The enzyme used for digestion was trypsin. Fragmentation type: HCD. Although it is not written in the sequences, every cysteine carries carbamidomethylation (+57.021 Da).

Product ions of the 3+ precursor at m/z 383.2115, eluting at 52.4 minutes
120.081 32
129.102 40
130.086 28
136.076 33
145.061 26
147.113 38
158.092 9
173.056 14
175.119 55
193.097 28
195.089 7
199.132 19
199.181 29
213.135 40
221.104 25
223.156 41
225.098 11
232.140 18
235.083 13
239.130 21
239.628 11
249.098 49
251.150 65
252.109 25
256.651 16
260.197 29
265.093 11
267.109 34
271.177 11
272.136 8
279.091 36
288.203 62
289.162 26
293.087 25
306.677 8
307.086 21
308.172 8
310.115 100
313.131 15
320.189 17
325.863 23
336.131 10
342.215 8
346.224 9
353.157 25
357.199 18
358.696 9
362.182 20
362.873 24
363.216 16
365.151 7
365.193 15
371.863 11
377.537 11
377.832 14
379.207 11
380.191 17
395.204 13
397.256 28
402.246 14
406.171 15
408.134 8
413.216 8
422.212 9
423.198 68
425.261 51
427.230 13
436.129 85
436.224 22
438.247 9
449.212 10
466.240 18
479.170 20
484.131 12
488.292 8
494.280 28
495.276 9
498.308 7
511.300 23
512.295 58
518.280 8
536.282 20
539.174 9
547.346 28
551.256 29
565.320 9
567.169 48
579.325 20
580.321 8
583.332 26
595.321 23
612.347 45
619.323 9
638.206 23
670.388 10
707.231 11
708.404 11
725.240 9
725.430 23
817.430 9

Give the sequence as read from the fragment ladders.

Charge 3+ and m/z 383.2115 put the neutral mass of the precursor at 1146.613 Da.

Reading from the C-terminal end, the y series starts at water plus a proton (19.018):
y1 147.113: +128.095 = K
y2 260.197: +113.084 = L/I
y3 397.256: +137.059 = H
y4 511.300: +114.044 = N
y5 612.347: +101.047 = T
y6 725.430: +113.083 = L/I
Taking the last y ion from MH+ leaves 422.19 = residues not identified by this step

b-ion ladder, read starting at the N-terminus, from a single proton (1.007):
b(n) 173.056: +172.049 = a gap that may be D + G (this step gives no order)
b(n) 310.115: +137.059 = H
b(n) 423.198: +113.083 = L/I
b(n) 536.282: +113.084 = L/I

Sequence with mass gaps: [gap 172.049]HLLTNHLK. Any L could be I.

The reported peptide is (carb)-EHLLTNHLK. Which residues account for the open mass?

172.049 = (carb)-E (calculated 172.048)
Calculated mass 1146.615 Da; observed 1146.613 Da.

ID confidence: 99%
Identified fragments:
| m/z | ion |
|---|---|
| 129.102 | y1-H2O |
| 130.086 | y1-NH3 |
| 145.061 | a1 |
| 147.113 | y1 |
| 173.056 | b1 |
| 199.132 | y3²⁺ |
| 260.197 | y2 |
| 306.677 | y5²⁺ |
| 310.115 | b2 |
| 325.863 | y8³⁺ |
| 353.157 | internal-TNH |
| 363.216 | y6²⁺ |
| 365.193 | internal-NHL |
| 377.537 | prec-NH3³⁺ |
| 395.204 | a3 |
| 397.256 | y3 |
| 423.198 | b3 |
| 466.240 | internal-LTNH |
| 488.292 | y8²⁺ |
| 511.300 | y4 |
| 536.282 | b4 |
| 595.321 | y5-NH3 |
| 612.347 | y5 |
| 619.323 | b5-H2O |
| 708.404 | y6-NH3 |
| 725.430 | y6 |